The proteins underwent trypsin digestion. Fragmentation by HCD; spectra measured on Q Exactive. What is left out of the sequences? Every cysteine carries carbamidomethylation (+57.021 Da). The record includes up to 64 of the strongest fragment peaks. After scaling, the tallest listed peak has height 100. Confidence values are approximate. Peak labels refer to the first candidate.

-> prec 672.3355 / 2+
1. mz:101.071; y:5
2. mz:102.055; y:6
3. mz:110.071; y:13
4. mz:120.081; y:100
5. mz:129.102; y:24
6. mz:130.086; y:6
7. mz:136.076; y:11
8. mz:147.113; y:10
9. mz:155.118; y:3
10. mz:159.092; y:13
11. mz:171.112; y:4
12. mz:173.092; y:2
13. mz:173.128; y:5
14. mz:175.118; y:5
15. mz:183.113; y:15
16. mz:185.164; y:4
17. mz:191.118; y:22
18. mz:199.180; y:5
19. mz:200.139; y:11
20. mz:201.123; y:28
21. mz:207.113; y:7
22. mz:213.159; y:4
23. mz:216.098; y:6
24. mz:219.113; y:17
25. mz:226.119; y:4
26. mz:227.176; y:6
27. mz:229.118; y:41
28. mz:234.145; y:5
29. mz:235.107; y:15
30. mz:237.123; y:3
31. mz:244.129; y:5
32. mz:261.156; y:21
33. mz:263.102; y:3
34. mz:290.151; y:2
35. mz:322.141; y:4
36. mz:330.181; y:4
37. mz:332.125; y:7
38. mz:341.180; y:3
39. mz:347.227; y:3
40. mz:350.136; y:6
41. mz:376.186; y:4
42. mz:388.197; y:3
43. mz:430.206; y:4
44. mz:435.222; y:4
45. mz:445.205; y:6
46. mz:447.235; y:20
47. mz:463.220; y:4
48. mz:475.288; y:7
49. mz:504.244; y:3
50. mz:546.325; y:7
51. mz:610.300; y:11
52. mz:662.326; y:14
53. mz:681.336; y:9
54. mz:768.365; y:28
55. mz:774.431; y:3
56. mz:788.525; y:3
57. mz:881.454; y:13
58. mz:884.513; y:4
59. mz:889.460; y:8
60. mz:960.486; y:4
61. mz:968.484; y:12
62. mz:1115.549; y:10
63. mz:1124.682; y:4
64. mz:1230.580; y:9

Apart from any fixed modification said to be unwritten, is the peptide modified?
Nope.

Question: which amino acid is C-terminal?
K = lysine.

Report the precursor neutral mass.
It comes to 1342.656 Da, via (m/z − 1.00728) × 2.

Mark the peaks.
147.113: y1 +K, 261.156: y2 +N, 447.235: y3 +W, 610.300: y4 +Y, 681.336: y5 +A, 768.365: y6 +S, 881.454: y7 +L, 968.484: y8 +S, 1115.549: y9 +F, 1230.580: y10 +D, 229.118: b2 +ID, 376.186: b3 +F, 463.220: b4 +S, 129.102: y1-H2O, 130.086: y1-NH3, 244.129: y2-NH3, 430.206: y3-NH3, 445.205: b4-H2O, 201.123: a2, 435.222: a4, 207.113: FS-CO internal, 235.107: FS internal, 263.102: DF internal, 322.141: SAY internal, 332.125: DFS-H2O internal, 350.136: DFS internal, 120.081: F immonium, 136.076: Y immonium, 159.092: W immonium

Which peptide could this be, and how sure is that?
1. IDFSLSAYWNK 0.99